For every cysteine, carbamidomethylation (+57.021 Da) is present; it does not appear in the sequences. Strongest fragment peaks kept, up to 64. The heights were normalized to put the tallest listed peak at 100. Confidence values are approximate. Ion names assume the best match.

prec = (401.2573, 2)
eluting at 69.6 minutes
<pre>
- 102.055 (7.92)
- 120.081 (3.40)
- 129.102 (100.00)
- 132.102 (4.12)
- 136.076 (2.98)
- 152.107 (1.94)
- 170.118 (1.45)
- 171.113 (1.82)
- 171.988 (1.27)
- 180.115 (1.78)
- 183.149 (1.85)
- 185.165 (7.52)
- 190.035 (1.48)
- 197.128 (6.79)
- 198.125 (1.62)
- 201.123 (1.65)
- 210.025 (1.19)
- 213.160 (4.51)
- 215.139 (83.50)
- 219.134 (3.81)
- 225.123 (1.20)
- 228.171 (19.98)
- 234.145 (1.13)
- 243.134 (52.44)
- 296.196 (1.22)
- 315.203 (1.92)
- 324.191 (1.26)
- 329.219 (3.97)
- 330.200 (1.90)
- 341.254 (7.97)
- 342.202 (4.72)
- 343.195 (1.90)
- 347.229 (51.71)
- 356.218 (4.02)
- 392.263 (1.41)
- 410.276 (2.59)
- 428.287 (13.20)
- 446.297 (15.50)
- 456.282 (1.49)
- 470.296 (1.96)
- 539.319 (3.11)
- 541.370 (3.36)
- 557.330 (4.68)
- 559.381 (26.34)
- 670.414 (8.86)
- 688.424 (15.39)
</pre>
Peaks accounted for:
| m/z | ion |
|---|---|
| 132.102 | y(1) |
| 219.134 | y(2) |
| 347.229 | y(3) |
| 446.297 | y(4) |
| 559.381 | y(5) |
| 688.424 | y(6) |
| 243.134 | b(2) |
| 356.218 | b(3) |
| 670.414 | b(6) |
| 201.123 | y(2)-H2O |
| 329.219 | y(3)-H2O |
| 330.200 | y(3)-NH3 |
| 428.287 | y(4)-H2O |
| 541.370 | y(5)-H2O |
| 225.123 | b(2)-H2O |
| 215.139 | a(2) |
| 185.165 | int(LV-CO) |
| 213.160 | int(LV) |
| 228.171 | int(VK) |
| 315.203 | int(VKS) |
| 324.191 | int(ELV-H2O) |
| 341.254 | int(LVK) |
| 342.202 | int(ELV) |
| 470.296 | int(ELVK) |
| 102.055 | E immonium |
First choice: LELVKSL
Reliability: 0.95
PTMs: none
Monoisotopic mass: 800.5008 Da
Error: -0.9 ppm
Explained intensity: 71%
Bonds covered: 6 of 6
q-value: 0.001
Precursor neutral mass: 800.500 Da

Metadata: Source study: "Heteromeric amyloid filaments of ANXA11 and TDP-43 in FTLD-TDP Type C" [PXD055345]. This one is from Homo sapiens. Conditions of this sample: material: prefrontal cortex, sarkosyl-insoluble filament extract; clinical group: FTLD-TDP type C; extract: sarkosyl-insoluble, chymotrypsin digest; fraction: 3. Proteolysis was carried out with chymotrypsin. Data were collected with HCD fragmentation on Q Exactive Plus.